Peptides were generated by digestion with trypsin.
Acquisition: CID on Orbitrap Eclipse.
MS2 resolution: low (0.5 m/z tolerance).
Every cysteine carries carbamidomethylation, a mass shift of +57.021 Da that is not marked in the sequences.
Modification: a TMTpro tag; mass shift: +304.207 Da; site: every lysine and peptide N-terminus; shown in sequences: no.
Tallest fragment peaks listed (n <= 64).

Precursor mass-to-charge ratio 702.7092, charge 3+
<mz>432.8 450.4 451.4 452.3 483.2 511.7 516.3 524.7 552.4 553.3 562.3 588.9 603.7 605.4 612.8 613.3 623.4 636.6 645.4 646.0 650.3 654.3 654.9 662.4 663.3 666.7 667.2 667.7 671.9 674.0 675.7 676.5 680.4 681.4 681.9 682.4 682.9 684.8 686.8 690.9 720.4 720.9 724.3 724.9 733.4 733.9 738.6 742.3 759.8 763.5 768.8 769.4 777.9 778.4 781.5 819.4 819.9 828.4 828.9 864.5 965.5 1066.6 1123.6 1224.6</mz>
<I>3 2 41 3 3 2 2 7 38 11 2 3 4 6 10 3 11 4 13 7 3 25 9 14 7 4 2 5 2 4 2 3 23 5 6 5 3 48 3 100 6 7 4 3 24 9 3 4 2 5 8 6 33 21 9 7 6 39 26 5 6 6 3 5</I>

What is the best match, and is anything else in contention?
- TTNENTTGTTTGATK, 0.99

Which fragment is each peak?
451.4 y1; 828.4 b14^2+; 552.4 y2; 777.9 b13^2+; 654.3 b10-H2O^2+; 733.4 b4-NH3 or b12-H2O^2+; 680.4 y4; 662.4 y4-H2O; 553.3 y2 M+1; 623.4 y3; 612.8 b9^2+; 781.5 y5; 1066.6 b7; 605.4 y3-H2O; 681.4 y4 M+1; 1224.6 b9; 763.5 y5-H2O; 742.3 b12^2+; 452.3 y1 M+1; 1123.6 b8

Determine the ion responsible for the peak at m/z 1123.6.
Assignment for m/z 1123.6: b8, i.e. the first 8 residues (TTNENTTG), charge 1+.